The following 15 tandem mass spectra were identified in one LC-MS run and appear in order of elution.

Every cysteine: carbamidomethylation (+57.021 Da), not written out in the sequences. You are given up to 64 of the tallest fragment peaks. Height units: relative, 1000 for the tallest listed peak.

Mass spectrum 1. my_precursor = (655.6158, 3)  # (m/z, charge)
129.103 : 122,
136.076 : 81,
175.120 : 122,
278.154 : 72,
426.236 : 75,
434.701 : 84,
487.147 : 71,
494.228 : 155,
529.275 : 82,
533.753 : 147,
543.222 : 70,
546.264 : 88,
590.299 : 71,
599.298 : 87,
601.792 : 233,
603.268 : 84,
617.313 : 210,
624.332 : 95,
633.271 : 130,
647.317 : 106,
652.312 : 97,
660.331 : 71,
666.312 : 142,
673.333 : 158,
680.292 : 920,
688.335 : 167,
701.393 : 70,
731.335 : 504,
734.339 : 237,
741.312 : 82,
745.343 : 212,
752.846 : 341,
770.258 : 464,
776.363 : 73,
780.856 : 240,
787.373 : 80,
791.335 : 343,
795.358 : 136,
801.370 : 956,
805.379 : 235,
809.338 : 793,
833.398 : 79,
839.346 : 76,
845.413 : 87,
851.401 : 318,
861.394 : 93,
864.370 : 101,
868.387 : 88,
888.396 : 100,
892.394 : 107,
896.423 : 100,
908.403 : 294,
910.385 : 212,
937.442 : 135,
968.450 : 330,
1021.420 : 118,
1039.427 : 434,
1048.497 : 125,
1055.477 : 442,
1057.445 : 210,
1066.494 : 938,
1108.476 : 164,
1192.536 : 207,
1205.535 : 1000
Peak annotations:
y2: 278.15
y4: 494.23
y6: 680.29
y7: 809.34
y8: 908.40
y10: 1108.48
y11: 1205.54
y11++: 603.27
y1-H2O: 129.10
b7-H2O: 839.35
b8-H2O: 910.39
b9-H2O: 1039.43
int. EKPA: 426.24
Putative IDs:
  EDEEEKPAEVEGESEMK, 90%
Modified residues: none; Mass error: +2.6 ppm; Cleavages seen: 7 of 16; Precursor neutral mass: 1963.826 Da

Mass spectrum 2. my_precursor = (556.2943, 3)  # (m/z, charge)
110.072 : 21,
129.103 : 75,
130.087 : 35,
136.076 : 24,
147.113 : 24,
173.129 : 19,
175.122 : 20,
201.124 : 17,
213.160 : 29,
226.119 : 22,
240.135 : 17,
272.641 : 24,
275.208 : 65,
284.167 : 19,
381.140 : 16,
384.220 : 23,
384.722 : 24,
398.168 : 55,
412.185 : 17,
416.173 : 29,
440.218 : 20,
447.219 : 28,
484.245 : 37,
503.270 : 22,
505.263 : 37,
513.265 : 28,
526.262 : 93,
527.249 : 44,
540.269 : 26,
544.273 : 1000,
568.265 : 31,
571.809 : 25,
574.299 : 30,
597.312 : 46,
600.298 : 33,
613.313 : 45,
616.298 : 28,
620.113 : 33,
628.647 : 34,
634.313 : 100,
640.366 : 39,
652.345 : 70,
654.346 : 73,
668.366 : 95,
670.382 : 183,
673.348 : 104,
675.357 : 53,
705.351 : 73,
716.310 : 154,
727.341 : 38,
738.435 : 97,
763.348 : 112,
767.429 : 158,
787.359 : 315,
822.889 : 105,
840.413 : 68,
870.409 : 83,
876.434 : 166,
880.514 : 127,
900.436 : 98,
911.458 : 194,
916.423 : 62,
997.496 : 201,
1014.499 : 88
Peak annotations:
y1: 147.11
y4: 447.22
y5: 544.27
y5++: 272.64
y8: 787.36
y9: 900.44
y10: 997.50
b2: 213.16
b6: 670.38
b7: 767.43
b7++: 384.22
b8: 880.51
y1-H2O: 129.10
y1-NH3: 130.09
y5-H2O: 526.26
y5-NH3: 527.25
int. PGNE: 398.17
int. KEEP: 484.25
Putative IDs:
  IVAKEEPLAGDPGNEK, 99%
Modified residues: none; Mass error: +2.2 ppm; Cleavages seen: 7 of 15; Precursor neutral mass: 1665.861 Da

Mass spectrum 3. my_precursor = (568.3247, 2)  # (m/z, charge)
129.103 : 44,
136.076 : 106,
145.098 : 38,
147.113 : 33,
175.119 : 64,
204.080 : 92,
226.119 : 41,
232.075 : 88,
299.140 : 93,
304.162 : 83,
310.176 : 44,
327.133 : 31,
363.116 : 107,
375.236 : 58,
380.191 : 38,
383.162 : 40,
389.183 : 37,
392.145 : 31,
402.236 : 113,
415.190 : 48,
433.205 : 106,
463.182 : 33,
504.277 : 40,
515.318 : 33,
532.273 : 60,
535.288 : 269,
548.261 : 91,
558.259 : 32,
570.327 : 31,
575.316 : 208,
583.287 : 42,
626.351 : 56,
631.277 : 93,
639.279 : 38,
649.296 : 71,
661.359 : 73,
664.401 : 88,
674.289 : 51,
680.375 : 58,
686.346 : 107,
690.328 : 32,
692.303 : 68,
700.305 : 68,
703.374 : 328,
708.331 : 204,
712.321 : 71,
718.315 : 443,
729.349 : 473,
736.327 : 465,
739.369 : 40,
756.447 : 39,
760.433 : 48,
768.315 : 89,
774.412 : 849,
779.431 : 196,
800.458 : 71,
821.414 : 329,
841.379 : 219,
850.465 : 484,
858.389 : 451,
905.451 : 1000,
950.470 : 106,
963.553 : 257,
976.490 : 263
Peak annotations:
y1: 147.11
y5: 664.40
y6: 779.43
y7: 850.47
y8: 963.55
y1-H2O: 129.10
a2: 145.10
Putative IDs:
  TALADFELKK, 90%
Modified residues: none; Mass error: +5.6 ppm; Cleavages seen: 5 of 9; Precursor neutral mass: 1134.635 Da

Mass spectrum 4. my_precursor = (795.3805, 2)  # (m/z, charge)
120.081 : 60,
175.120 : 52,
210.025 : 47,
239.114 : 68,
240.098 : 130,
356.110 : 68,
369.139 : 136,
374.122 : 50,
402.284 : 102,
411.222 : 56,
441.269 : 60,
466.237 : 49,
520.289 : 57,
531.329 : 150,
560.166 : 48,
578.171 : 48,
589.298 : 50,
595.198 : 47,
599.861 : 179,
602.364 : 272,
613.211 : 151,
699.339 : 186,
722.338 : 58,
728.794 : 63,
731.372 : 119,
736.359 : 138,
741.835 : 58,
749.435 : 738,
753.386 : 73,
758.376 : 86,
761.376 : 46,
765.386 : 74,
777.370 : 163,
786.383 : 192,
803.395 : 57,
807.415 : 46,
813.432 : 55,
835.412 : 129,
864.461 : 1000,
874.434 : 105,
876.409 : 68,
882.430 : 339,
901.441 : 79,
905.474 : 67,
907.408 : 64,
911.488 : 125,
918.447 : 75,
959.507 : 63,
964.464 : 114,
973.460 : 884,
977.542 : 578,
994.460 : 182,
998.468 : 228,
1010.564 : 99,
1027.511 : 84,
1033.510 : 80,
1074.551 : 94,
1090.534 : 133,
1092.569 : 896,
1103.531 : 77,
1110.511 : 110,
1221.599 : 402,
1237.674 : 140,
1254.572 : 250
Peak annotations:
y3: 402.28
y4: 531.33
y5: 602.36
y6: 749.44
y7: 864.46
y8: 977.54
y9: 1092.57
y10: 1221.60
b2: 240.10
b3: 369.14
b5: 613.21
y9-H2O: 1074.55
b5-H2O: 595.20
int. EED-H2O: 356.11
int. EED: 374.12
imm(F): 120.08
Putative IDs:
  [Gln->pyro-Glu]-QQEEDLDFAEVRK, 99%
Modified residues: cyclisation to pyroglutamate on the N-terminus; Mass error: +6.0 ppm; Cleavages seen: 9 of 12; Precursor neutral mass: 1588.746 Da

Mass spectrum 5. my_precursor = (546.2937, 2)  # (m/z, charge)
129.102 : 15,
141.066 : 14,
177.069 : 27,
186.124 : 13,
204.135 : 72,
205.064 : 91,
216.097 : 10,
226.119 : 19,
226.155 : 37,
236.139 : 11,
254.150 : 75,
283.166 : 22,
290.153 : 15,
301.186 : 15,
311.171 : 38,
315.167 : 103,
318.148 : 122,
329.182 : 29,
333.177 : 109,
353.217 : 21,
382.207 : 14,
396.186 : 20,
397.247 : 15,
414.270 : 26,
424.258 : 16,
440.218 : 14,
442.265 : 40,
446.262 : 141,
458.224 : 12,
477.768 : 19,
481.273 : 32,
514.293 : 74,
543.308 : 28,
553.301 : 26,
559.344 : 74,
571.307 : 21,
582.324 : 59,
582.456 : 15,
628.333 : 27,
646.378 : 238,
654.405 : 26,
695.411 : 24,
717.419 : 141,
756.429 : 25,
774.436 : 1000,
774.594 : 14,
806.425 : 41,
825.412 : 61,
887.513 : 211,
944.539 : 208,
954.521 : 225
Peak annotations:
y2: 204.14
y3: 333.18
y4: 446.26
y5: 559.34
y6: 646.38
y7: 717.42
y8: 774.44
y9: 887.51
y10: 944.54
b2: 205.06
b3: 318.15
y1-H2O: 129.10
y2-H2O: 186.12
y3-H2O: 315.17
y8-H2O: 756.43
b2-CH4SO: 141.07
b3-CH4SO: 254.15
b4-CH4SO: 311.17
b5-CH4SO: 382.21
b7-CH4SO: 582.32
b8-CH4SO: 695.41
a2: 177.07
a3: 290.15
parent-CH4SO++: 514.29
int. GAS: 216.10
int. LGAS: 329.18
Putative IDs:
  M[Oxidation]GLGASLLEGK, 99%
Modified residues: oxidation on M1; Mass error: +3.3 ppm; Cleavages seen: 9 of 10; Precursor neutral mass: 1090.573 Da

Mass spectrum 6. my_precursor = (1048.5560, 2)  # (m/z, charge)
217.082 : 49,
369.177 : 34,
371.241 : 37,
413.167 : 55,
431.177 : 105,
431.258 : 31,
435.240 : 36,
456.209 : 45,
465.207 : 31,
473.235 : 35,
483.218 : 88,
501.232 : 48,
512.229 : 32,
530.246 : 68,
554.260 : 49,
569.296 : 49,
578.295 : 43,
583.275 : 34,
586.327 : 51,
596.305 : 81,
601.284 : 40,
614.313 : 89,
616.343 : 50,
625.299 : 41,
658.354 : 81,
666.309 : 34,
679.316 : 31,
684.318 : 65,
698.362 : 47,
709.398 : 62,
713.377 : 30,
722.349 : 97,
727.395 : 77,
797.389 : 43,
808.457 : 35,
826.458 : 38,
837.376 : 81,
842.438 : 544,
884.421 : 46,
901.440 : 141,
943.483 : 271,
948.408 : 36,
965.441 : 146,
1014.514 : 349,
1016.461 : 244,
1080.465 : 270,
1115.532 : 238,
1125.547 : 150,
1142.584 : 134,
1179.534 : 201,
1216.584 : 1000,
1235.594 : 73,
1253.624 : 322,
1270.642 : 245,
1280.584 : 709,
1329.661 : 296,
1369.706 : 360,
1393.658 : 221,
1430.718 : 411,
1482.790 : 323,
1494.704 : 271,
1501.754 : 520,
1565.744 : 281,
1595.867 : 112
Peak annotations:
y5: 431.26
y7: 616.34
y9: 842.44
y10: 943.48
y11: 1014.51
y12: 1142.58
y13: 1270.64
y14: 1369.71
y15: 1482.79
y16: 1595.87
b6: 501.23
b7: 614.31
b8: 727.40
b9: 826.46
y12-NH3: 1125.55
y13-NH3: 1253.62
b6-H2O: 483.22
b7-H2O: 596.31
b8-H2O: 709.40
b9-H2O: 808.46
a6: 473.24
int. PENAAA: 554.26
Putative IDs:
  GGSEGLLLVQQATPENAAAAAK, 90%
Modified residues: none; Mass error: +3.1 ppm; Cleavages seen: 10 of 21; Precursor neutral mass: 2095.097 Da
Further peaks fit a co-eluting peptide: SEVDVATITVDQDTADM[Oxidation]LR/2 at m/z 1048.00, with b2 217.08, b4 431.18, y3 435.24, b5 530.25, b6 601.28, y6 722.35, y7 837.38, y8 965.44, y9 1080.47, y10 1179.53, y11 1280.58, y12 1393.66, y13 1494.70, y14 1565.74

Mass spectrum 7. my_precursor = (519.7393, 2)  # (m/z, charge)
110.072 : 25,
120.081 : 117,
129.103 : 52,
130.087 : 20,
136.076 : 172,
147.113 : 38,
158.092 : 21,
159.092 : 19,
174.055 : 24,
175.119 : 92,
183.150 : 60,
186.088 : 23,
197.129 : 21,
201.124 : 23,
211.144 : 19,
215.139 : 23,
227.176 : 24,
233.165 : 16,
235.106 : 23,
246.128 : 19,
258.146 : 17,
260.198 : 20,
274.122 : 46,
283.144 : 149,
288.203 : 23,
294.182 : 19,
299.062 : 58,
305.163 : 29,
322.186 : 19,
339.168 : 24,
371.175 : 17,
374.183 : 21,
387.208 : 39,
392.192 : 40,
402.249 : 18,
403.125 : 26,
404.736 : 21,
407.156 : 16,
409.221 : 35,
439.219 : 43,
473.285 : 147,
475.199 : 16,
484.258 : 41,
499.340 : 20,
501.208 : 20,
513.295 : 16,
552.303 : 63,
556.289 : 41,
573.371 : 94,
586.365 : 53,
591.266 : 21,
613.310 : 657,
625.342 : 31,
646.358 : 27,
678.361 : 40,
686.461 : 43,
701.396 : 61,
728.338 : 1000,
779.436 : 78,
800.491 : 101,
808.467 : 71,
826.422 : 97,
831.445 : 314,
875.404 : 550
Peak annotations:
y1: 175.12
y2: 322.19
y3: 409.22
y4: 556.29
y5: 613.31
y6: 728.34
y7: 875.40
y1-NH3: 158.09
y2-NH3: 305.16
y3-NH3: 392.19
a2: 283.14
int. FS: 235.11
int. DGFS: 407.16
imm(F): 120.08
imm(Y): 136.08
Putative IDs:
  YFDGFSFR, 99%
Modified residues: none; Mass error: +3.2 ppm; Cleavages seen: 7 of 7; Precursor neutral mass: 1037.464 Da

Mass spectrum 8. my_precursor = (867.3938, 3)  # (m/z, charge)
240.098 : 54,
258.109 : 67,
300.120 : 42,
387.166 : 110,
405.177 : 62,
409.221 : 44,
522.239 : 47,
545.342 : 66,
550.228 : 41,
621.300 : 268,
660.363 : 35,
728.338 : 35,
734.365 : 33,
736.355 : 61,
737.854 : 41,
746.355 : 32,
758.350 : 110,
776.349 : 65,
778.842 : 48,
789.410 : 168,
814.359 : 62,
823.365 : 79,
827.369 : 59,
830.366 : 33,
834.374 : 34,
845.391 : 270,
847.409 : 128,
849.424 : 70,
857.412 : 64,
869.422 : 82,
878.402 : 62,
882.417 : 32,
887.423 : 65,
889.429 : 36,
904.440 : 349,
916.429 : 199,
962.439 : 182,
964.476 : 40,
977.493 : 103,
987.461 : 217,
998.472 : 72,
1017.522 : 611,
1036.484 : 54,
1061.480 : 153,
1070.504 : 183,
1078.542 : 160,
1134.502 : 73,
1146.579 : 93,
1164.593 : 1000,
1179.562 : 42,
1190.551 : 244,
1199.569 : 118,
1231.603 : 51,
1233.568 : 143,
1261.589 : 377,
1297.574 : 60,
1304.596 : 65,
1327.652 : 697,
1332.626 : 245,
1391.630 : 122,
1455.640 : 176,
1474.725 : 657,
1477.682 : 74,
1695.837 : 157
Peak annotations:
y3: 409.22
y5: 621.30
y6: 758.35
y9: 987.46
y10: 1134.50
y11: 1297.57
y13: 1455.64
y14++: 778.84
y16++: 878.40
b8: 845.39
b9: 916.43
y10-CH4SO: 1070.50
y11-CH4SO: 1233.57
y13-CH4SO: 1391.63
y15-NH3++: 834.37
b3-H2O: 300.12
b8-H2O: 827.37
Putative IDs:
  TSELDDLAAQTSAYM[Oxidation]AASHPDFSR, 90%
Modified residues: oxidation on M15; Mass error: +3.8 ppm; Cleavages seen: 10 of 23; Precursor neutral mass: 2599.160 Da
Further peaks fit a co-eluting peptide: EQFYFLDEDRLEK/2 at m/z 866.42, with b2 258.11, b3 405.18, y4 545.34, y6 789.41, y7 904.44, y8 1017.52, y9 1164.59, y10 1327.65, y11 1474.73

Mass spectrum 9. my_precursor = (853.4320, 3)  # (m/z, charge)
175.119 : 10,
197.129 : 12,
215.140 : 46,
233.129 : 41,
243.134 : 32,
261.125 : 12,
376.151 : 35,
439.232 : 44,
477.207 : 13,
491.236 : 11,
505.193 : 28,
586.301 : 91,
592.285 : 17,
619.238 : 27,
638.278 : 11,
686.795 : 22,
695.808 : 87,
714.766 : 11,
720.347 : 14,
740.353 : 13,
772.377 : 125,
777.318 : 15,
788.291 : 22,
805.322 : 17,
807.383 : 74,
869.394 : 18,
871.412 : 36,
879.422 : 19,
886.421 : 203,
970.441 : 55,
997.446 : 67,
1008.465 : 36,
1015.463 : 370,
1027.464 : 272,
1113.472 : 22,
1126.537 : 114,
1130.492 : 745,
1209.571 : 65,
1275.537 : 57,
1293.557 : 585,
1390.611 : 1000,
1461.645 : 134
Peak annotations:
y1: 175.12
y4: 491.24
y5: 592.29
y6: 720.35
y7: 807.38
y8: 970.44
y9: 1027.46
y10: 1126.54
y8-NH3++: 477.21
y11-CH4SO: 1209.57
Putative IDs:
  AVADALGKPLSYVM[Oxidation]VGYSQTGQMR, 90%
Modified residues: oxidation on M14; Mass error: +2.8 ppm; Cleavages seen: 8 of 23; Precursor neutral mass: 2557.274 Da
Further peaks fit a co-eluting peptide: ELAPYDENWFYTR/2 at m/z 852.39, with b2 243.13, y3 439.23, y4 586.30, y5 772.38, y6 886.42, y7 1015.46, y8 1130.49, y9 1293.56, y10 1390.61, y11 1461.65

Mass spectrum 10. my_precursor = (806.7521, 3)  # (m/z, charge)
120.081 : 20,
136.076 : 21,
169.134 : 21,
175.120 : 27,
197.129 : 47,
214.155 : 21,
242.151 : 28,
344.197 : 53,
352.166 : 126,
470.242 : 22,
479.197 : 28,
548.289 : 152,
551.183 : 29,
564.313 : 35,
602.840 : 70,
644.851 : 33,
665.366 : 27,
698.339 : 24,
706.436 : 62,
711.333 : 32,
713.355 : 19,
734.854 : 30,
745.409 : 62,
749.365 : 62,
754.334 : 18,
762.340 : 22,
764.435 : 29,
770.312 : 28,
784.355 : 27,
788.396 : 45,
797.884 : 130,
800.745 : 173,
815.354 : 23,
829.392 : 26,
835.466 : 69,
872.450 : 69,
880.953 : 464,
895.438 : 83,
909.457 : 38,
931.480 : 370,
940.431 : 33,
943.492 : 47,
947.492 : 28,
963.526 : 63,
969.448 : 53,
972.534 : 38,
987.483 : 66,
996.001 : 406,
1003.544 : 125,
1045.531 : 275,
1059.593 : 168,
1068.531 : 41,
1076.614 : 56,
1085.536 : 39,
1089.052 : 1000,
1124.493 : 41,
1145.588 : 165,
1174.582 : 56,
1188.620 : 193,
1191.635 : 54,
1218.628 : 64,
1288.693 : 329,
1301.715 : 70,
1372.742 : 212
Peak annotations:
y1: 175.12
y4: 564.31
y9++: 602.84
y14++: 880.95
y15++: 931.48
y16++: 996.00
y17++: 1045.53
y18++: 1089.05
y19++: 1145.59
b2: 242.15
y12-NH3++: 788.40
y14-NH3++: 872.45
y16-NH3++: 987.48
a2: 214.16
parent-H2O+++: 800.75
imm(F): 120.08
Putative IDs:
  QLSVETPACLDREELLFIER, 90%
Modified residues: only the fixed ones; Mass error: +3.5 ppm; Cleavages seen: 9 of 19; Precursor neutral mass: 2417.234 Da

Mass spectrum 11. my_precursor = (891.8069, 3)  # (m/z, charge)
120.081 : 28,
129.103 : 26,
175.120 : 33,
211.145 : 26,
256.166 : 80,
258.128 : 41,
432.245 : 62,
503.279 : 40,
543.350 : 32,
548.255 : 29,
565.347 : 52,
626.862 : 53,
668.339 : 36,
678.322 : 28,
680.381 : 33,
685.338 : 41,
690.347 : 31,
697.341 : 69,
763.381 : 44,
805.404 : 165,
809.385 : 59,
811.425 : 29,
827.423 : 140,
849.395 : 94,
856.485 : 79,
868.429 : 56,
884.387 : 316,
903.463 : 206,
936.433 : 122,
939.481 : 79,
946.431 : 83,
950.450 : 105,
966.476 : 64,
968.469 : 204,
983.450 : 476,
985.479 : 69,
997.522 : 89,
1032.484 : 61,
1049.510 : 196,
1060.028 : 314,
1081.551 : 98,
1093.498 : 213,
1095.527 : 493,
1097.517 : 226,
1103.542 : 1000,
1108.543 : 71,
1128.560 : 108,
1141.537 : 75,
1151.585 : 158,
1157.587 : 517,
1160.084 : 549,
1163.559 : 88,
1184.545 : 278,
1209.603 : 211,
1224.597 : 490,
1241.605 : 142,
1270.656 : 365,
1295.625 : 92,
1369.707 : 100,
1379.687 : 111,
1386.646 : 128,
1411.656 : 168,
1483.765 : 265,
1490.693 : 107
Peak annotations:
y1: 175.12
y4: 565.35
y5: 680.38
y9: 1157.59
y10: 1270.66
y11: 1369.71
y12: 1483.77
y16++: 903.46
y20++: 1060.03
y21++: 1103.54
y22++: 1160.08
y23++: 1209.60
b3: 256.17
b21++: 997.52
y22-NH3++: 1151.59
a2: 129.10
imm(F): 120.08
Putative IDs:
  VGVVLSGGQAAGGHNVICGIFDYVKR, 90%
Modified residues: only the fixed ones; Mass error: +4.9 ppm; Cleavages seen: 12 of 25; Precursor neutral mass: 2672.399 Da

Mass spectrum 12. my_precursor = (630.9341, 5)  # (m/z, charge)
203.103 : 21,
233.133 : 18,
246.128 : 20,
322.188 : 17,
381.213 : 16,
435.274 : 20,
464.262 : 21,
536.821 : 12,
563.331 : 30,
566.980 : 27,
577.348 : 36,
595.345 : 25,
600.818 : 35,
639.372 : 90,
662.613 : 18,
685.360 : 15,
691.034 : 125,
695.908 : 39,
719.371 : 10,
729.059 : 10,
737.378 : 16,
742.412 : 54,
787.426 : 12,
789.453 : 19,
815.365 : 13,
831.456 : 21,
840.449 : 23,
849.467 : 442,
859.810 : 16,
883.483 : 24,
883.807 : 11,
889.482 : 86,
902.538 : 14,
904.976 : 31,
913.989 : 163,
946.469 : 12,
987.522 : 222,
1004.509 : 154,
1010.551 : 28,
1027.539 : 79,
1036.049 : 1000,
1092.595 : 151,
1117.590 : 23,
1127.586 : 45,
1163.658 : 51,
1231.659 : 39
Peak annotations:
y2: 322.19
y3: 435.27
y4: 563.33
y6: 787.43
y10: 1231.66
y14++: 849.47
y15++: 913.99
y16++: 987.52
y17++: 1036.05
y17+++: 691.03
y18++: 1092.60
y9-NH3: 1117.59
y15-H2O++: 904.98
y17-NH3++: 1027.54
a2: 203.10
Putative IDs:
  TECLAALAHLPFEPNVRPSLFSHQLFR, 90%
Modified residues: only the fixed ones; Mass error: +3.4 ppm; Cleavages seen: 10 of 26; Precursor neutral mass: 3149.634 Da

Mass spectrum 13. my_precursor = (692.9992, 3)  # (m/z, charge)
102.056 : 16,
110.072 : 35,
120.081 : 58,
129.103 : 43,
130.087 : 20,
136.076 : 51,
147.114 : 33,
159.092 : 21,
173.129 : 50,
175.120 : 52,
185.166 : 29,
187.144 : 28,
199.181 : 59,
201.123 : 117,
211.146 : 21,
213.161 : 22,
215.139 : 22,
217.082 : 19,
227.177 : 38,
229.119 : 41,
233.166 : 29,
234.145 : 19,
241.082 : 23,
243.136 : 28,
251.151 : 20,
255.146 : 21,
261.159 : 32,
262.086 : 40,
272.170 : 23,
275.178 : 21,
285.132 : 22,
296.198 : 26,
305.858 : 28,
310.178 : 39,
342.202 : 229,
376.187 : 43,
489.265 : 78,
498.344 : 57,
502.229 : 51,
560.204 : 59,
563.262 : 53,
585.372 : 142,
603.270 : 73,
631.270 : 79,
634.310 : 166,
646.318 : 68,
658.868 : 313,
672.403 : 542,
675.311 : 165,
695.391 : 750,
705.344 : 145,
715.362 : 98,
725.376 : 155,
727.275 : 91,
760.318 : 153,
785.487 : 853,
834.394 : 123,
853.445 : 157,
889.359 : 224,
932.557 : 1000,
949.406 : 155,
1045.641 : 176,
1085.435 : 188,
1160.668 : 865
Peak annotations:
y1: 147.11
y5: 563.26
y6: 634.31
y7: 705.34
y8: 834.39
y9: 949.41
b2: 201.12
y1-H2O: 129.10
y1-NH3: 130.09
y12-NH3++: 631.27
a2: 173.13
imm(E): 102.06
Putative IDs:
  SIQDLLESLEDEAAEESAK, 90%
Modified residues: none; Mass error: +0.5 ppm; Cleavages seen: 7 of 18; Precursor neutral mass: 2075.976 Da
Further peaks fit a co-eluting peptide: LLDLFLSSPLLR/2 at m/z 693.92, with y1 175.12, b2 227.18, b3 342.20, y4 498.34, y5 585.37, y6 672.40, y7 785.49, y8 932.56, y9 1045.64, y10 1160.67

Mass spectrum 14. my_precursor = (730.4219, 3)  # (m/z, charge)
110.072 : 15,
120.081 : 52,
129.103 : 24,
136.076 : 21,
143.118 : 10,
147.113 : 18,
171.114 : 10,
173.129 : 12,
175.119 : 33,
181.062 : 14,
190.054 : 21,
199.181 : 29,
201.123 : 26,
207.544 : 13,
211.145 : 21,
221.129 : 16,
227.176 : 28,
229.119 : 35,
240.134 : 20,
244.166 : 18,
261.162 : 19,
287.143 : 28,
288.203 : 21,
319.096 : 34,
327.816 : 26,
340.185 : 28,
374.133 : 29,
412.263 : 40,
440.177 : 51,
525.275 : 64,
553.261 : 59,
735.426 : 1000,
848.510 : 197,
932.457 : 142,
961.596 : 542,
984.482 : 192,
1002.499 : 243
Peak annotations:
y1: 175.12
y6: 735.43
y7: 848.51
y8: 961.60
b9: 1002.50
b4-NH3: 440.18
b5-NH3: 553.26
b9-H2O: 984.48
int. AV-CO: 143.12
int. AV: 171.11
int. LI-CO: 199.18
int. DI-CO: 201.12
int. IP: 211.15
int. LI: 227.18
int. DI: 229.12
int. IF: 261.16
imm(H): 110.07
imm(F): 120.08
Putative IDs:
  QNVDIFAVDLILIPLHVNR, 90%
Modified residues: none; Mass error: +3.2 ppm; Cleavages seen: 5 of 18; Precursor neutral mass: 2188.244 Da

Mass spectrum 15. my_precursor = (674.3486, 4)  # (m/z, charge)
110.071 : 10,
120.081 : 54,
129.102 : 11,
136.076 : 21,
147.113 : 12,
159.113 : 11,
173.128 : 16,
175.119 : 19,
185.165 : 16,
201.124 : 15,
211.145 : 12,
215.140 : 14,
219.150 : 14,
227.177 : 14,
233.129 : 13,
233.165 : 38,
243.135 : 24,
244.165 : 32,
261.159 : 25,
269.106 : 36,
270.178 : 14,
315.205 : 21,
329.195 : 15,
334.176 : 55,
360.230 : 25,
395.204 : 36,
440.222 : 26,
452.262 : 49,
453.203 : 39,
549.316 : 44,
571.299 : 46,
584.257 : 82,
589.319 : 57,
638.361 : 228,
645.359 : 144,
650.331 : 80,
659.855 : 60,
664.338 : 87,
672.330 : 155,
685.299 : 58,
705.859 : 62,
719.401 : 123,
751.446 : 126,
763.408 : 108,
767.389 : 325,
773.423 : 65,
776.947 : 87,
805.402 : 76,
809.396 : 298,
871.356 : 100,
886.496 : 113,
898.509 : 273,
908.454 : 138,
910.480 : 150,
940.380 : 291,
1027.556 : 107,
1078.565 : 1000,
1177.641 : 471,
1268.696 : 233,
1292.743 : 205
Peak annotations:
y1: 147.11
y5: 672.33
y6: 809.40
y7: 908.45
y9: 1078.57
y10: 1177.64
y10++: 589.32
y12++: 719.40
b2: 269.11
b5: 584.26
b6: 685.30
b8: 871.36
y1-H2O: 129.10
b9-H2O: 940.38
int. SL-CO: 173.13
int. SL: 201.12
int. FL-CO: 233.17
int. FL: 261.16
int. SVF: 334.18
int. VFL: 360.23
imm(H): 110.07
imm(F): 120.08
imm(Y): 136.08
Putative IDs:
  MHSLDTADSLSVFLVGLVHYAYQK, 90%
Modified residues: none; Mass error: +4.8 ppm; Cleavages seen: 11 of 23; Precursor neutral mass: 2693.365 Da

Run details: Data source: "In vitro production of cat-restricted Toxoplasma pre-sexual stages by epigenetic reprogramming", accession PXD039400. Species listed for the study: Homo sapiens and Toxoplasma gondii RH. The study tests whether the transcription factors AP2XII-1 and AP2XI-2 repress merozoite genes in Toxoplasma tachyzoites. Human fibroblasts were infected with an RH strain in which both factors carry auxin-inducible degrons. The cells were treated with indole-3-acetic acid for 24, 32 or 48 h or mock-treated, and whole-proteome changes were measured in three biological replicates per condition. Experimental condition: strain: RH AP2XII-1 mAID / AP2XI-2 mAID; material: infected human foreskin fibroblast cells; genotype: AP2XII-1 and AP2XI-2 conditional double knockdown (auxin-inducible degron); treatment: indole-3-acetic acid (AP2 depletion); time: 48 h; medium: DMEM with 10% fetal bovine serum. Digestion enzyme: trypsin. Recorded on Q Exactive HF.